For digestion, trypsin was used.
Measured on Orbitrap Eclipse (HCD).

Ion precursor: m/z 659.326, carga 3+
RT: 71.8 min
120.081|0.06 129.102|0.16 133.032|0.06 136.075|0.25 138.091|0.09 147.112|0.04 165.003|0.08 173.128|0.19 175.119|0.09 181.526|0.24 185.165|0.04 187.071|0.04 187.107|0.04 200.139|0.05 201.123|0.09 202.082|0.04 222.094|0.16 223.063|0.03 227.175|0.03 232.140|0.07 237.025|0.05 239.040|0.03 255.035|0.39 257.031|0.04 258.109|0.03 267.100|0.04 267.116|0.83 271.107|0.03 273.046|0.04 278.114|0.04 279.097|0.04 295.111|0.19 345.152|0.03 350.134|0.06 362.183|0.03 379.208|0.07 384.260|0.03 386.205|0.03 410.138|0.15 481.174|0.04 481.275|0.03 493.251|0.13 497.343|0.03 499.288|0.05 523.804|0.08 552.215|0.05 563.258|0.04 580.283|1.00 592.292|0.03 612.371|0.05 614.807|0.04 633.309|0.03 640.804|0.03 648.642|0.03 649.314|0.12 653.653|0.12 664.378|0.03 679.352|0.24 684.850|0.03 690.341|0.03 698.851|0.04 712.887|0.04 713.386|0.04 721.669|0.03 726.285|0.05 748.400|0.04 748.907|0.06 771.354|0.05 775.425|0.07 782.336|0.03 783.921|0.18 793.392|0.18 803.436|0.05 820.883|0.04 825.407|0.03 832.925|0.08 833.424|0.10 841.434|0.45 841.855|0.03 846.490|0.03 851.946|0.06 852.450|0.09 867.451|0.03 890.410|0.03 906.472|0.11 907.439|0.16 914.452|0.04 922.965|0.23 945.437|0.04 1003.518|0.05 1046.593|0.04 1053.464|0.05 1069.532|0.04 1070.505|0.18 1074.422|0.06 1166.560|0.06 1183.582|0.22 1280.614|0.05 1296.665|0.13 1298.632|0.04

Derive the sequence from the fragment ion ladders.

The neutral mass calculated from the precursor m/z 659.326 and charge 3+ is 1974.956 Da.

y series (read from the C-terminus; start 19.018, water plus a proton):
y1 175.119: +156.101 = R
y2 232.140: +57.021 = G
y3 379.208: +147.068 = F
y4 493.251: +114.043 = N
y5 580.283: +87.032 = S
y6 679.352: +99.069 = V
y8 907.439: +228.087 = a gap, perhaps M + P, or N + N
y9 1070.505: +163.066 = Y
y11 1296.665: +226.160 = a mass that would fit L/I + L/I
From the last y ion to the intact peptide (MH+): 679.30 = unidentified residues

b ions: N-terminus first, starting mass one proton (1.007):
b2 295.111: +294.104 = a gap, perhaps F + M(+15.99), or M + Y
b3 410.138: +115.027 = D
b4 481.174: +71.036 = A
b5 552.215: +71.041 = A
b7 793.392: +241.177 = a gap, perhaps K + L/I
b8 906.472: +113.080 = L/I
b9 1069.532: +163.060 = Y
b10 1183.582: +114.050 = N

Across the two ladders, b 552.215 to the complement of y 1296.665: 128.09 = K
Across the two ladders, b 793.392 to the complement of y 1296.665: 113.09 = L/I
Across the two ladders, b 1183.582 to the complement of y 679.352: 114.04 = N

These steps get as far as [294.104]DAAKLLYNNVSNFGR, leaving the gaps open. Any L could be I.

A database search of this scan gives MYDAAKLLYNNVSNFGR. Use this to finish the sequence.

Gap 294.104 -> MY (294.104)
Calculated mass 1974.962 Da; observed 1974.956 Da.

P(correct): 99%
Peak identities: 120.081: Imm-F, 136.075: Imm-Y, 175.119: y1+, 187.071: DA internal, 187.107: VS internal, 200.139: AK internal, 202.082: SN internal, 227.175: LL internal, 232.140: y2+, 258.109: DAA internal, 267.116: a2+, 278.114: YN internal, 279.097: YD internal, 295.111: b2+, 350.134: YDA internal, 362.183: y3-NH3+, 379.208: y3+, 384.260: AAKL internal, 386.205: DAAK internal, 410.138: b3+, 481.174: b4+, 493.251: y4+, 552.215: b5+, 563.258: y5-NH3+, 580.283: y5+, 592.292: b10++, 640.804: b11-NH3++, 649.314: b11++, 653.653: parent-NH3+++, 679.352: y6+, 690.341: b12-NH3++, 698.851: b12++, 712.887: y12++, 713.386: y12++ 13C, 748.400: y13++, 748.907: y13++ 13C, 783.921: y14++, 793.392: b7+, 832.925: y15-NH3++, 833.424: y15-NH3++ 13C, 841.434: y15++, 890.410: y8-NH3+, 906.472: b8+, 907.439: y8+, 914.452: y16-NH3++, 922.965: y16++, 1053.464: y9-NH3+, 1069.532: b9+, 1070.505: y9+, 1166.560: b10-NH3+, 1183.582: b10+, 1296.665: y11+